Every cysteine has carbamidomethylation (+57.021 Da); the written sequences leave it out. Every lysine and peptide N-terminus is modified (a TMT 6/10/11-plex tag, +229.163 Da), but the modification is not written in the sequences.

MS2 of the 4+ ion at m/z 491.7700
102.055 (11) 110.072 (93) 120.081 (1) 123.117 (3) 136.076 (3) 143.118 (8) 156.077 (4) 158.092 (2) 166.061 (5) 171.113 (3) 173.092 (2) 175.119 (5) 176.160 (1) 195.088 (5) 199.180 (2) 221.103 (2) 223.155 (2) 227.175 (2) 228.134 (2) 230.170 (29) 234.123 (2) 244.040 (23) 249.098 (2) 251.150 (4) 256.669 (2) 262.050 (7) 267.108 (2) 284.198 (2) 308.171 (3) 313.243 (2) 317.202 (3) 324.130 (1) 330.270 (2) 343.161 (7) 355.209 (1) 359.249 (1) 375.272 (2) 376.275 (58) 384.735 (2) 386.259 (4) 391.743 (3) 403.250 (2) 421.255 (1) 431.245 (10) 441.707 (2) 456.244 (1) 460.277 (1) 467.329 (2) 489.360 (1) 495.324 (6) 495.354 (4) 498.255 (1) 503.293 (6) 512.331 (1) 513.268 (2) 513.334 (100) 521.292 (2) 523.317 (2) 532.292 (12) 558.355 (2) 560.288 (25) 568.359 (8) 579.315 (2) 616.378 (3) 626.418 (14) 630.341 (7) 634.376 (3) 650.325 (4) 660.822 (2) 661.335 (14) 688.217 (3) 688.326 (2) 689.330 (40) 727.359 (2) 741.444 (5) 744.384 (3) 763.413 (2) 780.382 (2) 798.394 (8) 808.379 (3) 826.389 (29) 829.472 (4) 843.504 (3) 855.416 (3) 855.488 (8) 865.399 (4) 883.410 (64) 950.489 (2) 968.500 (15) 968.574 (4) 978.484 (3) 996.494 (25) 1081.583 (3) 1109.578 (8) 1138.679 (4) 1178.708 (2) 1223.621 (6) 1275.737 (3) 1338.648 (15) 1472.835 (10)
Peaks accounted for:
  376.275 y1
  513.334 y2
  626.418 y3
  741.444 y4
  855.488 y5
  968.574 y6
  1138.679 y8
  1275.737 y9
  317.202 b1
  431.245 b2
  560.288 b3
  689.330 b4
  826.389 b5
  883.410 b6
  996.494 b7
  1109.578 b8
  1223.621 b9
  1338.648 b10
  359.249 y1-NH3
  495.324 y2-H2O
  808.379 b5-H2O
  865.399 b6-H2O
  978.484 b7-H2O
  660.822 b10-H2O^2+
  403.250 a2
  532.292 a3
  661.335 a4
  798.394 a5
  855.416 a6
  968.500 a7
  1081.583 a8
  143.118 internal-GL-CO
  171.113 internal-GL
  195.088 internal-HG
  199.180 internal-LI-CO
  223.155 internal-IH-CO
  227.175 internal-LI
  228.134 internal-IN
  249.098 internal-EH-H2O
  251.150 internal-IH
  267.108 internal-EH
  284.198 internal-GLI
  308.171 internal-HGL
  324.130 internal-EHG
  343.161 internal-IND
  421.255 internal-HGLI
  456.244 internal-LIND
  102.055 immonium E
  110.072 immonium H
  230.170 cleaved tag
Proposed sequence: SNEEHGLINDIHK
Match probability: 99%
Runners-up: none
Modifications: only the fixed ones
Molecular formula: C79[13C]8H140N22[15N]2O27
Share of listed intensity explained: 80%
Backbone bonds with an ion: 12 of 12
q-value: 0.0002
Neutral mass: 1963.051 Da

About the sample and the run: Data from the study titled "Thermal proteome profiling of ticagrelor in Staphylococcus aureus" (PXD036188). Derived from Staphylococcus aureus. The sample: tmt mix: ticagrelor doses and temperatures (2D thermal proteome profiling). The digesting enzyme was trypsin. Mass spectrometer used: Q Exactive.